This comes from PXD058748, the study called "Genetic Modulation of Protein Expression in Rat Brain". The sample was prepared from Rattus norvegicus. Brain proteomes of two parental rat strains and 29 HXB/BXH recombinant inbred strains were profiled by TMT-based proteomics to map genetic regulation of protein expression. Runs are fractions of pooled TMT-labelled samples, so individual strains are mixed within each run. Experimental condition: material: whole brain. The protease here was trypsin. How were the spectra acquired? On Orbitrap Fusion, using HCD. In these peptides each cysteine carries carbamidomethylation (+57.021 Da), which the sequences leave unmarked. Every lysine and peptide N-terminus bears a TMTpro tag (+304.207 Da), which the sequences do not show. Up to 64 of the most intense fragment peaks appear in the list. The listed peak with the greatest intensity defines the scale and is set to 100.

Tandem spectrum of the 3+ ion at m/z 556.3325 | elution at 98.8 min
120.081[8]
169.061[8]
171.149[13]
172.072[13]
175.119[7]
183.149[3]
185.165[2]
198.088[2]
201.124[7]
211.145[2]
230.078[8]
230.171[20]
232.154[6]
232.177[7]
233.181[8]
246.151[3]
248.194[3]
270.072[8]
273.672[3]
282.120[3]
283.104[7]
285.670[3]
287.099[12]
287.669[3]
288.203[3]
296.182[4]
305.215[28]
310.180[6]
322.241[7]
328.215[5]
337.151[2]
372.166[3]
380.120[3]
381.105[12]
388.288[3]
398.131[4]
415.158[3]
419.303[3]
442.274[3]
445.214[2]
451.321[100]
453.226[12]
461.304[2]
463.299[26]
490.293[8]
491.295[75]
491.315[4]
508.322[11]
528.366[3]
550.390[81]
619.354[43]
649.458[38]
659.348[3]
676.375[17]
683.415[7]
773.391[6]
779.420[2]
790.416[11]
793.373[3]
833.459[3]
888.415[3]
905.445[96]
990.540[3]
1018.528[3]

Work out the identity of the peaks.
m/z 172.072: GN internal
m/z 230.078: ND internal
m/z 287.099: GND internal
m/z 305.215: intact tag
m/z 415.158: QGND internal
m/z 451.321: y1+
m/z 463.299: a1+
m/z 491.295: b1+
m/z 550.390: y2+
m/z 619.354: b2+
m/z 649.458: y3+
m/z 659.348: b3-NH3+
m/z 676.375: b3+
m/z 773.391: b4-NH3+
m/z 790.416: b4+
m/z 888.415: b5-NH3+
m/z 905.445: b5+
m/z 990.540: a6+
m/z 1018.528: b6+

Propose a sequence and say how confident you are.
WQGNDIVVK
Confidence: secure

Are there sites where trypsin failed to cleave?
Missed sites: 0.

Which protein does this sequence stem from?
Scaffold protein ILK (Ilk, Q99J82), residues 212 to 220.

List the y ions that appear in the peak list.
y1, y2 and y3.

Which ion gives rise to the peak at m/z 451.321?
The peak at m/z 451.321 is the ion y1+, which here means the last residue (K), charge 1+.